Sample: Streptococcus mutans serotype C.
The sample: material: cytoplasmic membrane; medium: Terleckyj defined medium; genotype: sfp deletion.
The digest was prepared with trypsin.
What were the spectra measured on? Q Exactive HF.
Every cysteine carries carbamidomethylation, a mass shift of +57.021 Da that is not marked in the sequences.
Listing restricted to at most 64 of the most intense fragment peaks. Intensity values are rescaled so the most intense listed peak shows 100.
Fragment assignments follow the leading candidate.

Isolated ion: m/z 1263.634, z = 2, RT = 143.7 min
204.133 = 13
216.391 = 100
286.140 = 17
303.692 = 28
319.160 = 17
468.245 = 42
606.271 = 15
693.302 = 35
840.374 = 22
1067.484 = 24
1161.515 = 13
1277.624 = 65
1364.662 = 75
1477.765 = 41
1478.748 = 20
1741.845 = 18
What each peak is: 204.133 y2, 319.160 y3, 606.271 y6, 693.302 y7, 840.374 y8, 1067.484 y10, 1277.624 y12, 1364.662 y13, 1477.765 y14, 1741.845 y16, 286.140 b3, 468.245 b5-H2O
Peptide: GDLVTVAETYISPINLFSGTEN[+0.9840]GK (90%)
Mods: deamidation on N22; Calculated monoisotopic mass: 2525.2537 Da; Intensity explained: 70%; Cleavages seen: 11 of 23; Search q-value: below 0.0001; Residues the ladder does not order: G1-L3, V4-E8, T9-Y10, P13-I14, N15-L16, G19-E21, G23-K24